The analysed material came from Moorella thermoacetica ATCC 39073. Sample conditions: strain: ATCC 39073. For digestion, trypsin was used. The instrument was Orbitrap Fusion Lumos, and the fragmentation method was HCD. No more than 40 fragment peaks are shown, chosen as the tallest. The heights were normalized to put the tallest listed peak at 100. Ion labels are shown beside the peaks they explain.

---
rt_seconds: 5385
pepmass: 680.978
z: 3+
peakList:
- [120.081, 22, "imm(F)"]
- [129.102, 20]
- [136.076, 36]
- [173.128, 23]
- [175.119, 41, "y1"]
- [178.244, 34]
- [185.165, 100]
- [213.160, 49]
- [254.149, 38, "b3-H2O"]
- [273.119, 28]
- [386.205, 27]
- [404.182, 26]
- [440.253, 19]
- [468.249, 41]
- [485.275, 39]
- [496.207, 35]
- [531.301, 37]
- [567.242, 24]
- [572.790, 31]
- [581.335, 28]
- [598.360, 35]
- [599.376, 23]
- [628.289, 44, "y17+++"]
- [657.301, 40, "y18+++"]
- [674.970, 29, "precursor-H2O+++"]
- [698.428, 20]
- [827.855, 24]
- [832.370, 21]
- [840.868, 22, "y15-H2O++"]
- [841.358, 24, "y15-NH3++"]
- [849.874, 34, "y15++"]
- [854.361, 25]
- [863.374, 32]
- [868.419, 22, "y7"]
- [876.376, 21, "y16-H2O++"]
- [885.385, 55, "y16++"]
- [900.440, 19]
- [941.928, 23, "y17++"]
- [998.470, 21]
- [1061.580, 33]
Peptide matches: {"ASLATDSFLSAASFQETTR with a calcium ion in place of two protons (+37.947 Da); the site is not settled": "40%"}
Neutral mass: 2039.912 Da